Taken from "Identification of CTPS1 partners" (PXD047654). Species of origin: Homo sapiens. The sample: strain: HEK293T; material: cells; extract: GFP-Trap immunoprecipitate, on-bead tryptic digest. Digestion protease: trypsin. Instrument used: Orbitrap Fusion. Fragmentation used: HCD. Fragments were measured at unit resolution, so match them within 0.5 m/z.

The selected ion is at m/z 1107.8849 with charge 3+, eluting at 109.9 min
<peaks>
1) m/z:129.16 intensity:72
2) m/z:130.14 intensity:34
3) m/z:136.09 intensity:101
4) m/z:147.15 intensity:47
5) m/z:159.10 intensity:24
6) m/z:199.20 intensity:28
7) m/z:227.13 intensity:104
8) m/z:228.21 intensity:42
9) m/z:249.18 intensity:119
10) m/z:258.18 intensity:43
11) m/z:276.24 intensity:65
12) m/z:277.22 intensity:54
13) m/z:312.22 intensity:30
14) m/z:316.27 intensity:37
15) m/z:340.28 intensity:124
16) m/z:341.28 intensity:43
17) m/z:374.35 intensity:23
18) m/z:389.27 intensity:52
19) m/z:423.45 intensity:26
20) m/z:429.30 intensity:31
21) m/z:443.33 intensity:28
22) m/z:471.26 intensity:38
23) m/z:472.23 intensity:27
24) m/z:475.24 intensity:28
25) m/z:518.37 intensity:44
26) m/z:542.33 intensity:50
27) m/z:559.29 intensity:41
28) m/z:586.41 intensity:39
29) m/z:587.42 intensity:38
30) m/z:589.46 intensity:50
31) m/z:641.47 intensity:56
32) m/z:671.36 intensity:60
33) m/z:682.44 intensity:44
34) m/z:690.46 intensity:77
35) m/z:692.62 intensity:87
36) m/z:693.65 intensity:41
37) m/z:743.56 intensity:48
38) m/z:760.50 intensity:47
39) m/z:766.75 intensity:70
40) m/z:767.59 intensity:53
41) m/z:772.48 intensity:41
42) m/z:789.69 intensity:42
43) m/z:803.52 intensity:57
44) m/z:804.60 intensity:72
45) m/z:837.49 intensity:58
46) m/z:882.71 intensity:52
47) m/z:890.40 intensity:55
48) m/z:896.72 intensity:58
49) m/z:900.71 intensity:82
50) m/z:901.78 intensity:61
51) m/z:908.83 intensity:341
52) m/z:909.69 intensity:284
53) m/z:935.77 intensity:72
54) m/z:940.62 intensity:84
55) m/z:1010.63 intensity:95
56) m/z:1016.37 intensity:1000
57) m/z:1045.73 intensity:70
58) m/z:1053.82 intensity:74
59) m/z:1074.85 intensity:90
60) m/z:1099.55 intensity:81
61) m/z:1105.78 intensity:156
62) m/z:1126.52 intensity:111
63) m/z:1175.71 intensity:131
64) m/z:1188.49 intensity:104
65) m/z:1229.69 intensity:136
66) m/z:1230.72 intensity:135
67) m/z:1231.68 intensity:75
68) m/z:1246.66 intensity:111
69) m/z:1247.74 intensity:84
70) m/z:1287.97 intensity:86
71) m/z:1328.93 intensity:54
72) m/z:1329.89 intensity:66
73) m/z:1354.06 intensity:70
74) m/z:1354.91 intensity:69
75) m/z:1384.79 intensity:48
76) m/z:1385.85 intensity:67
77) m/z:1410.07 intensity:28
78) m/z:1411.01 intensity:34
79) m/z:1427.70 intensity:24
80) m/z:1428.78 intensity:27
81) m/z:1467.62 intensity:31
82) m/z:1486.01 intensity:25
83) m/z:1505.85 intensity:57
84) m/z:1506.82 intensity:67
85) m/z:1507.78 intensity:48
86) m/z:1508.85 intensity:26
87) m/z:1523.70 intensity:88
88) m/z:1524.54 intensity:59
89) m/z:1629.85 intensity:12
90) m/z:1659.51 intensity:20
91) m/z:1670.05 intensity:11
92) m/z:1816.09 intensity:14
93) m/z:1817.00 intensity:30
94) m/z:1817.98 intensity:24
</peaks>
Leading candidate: YLPELMAEKDSLDPSFTHAMQ(+0.98)LLTAEIEK
Estimated probability: 0.80
Precursor neutral mass: 3320.633 Da
Fragment matches:
ion	m/z
b27+++	1016.37
y16++	908.83
y11-H2O	1229.69
a2	249.18
y21++	1188.49
imm Y	136.09
b27++ or y27++	1523.70
b18+++	692.62
y23++	1287.97
y25+++	940.62
y6	690.46
y1-H2O	129.16
y9	1045.73
y2	276.24
y7	803.52
b13	1505.85
y3	389.27
y5	589.46
y12	1384.79
y1	147.15
y4	518.37
y2-H2O	258.18
y16	1817.00
y16 iso1	1817.98